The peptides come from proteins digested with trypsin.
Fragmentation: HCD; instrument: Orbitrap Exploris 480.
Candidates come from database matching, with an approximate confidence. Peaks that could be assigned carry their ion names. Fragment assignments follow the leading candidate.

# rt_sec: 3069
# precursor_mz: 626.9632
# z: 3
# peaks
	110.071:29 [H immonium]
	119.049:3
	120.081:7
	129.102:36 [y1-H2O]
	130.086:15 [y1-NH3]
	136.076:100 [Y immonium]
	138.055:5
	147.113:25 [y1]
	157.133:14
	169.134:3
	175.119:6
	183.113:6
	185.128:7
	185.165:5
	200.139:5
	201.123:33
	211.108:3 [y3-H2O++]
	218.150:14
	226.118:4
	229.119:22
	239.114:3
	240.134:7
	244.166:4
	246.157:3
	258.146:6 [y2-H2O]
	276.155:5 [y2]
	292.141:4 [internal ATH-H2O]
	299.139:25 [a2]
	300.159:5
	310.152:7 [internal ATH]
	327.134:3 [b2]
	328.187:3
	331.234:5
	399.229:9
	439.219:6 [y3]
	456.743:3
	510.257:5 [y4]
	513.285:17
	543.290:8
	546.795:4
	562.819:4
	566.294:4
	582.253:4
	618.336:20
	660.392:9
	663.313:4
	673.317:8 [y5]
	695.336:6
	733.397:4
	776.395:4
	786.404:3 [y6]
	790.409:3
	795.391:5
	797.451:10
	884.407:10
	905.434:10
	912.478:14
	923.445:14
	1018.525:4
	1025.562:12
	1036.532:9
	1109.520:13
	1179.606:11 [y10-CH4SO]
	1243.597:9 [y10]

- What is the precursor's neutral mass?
  (m/z − 1.00728) × 3 = 1877.868 Da.

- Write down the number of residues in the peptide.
  Length: 15 residues.

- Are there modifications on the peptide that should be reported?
  Yes, report oxidation on M9.

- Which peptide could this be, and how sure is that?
  YYATHPVNM[Oxidation]IYAYEK
How sure: 0.99
Also possible: none found

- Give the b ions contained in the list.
  b2.

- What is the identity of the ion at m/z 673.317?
  m/z 673.317 is labelled y5, which refers to the last 5 residues (YAYEK), charge 1+.

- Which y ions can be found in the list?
  y1, y2, y3, y4, y5, y6 and y10.

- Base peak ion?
  For m/z 136.076, the assignment is Y immonium: the immonium ion of tyrosine.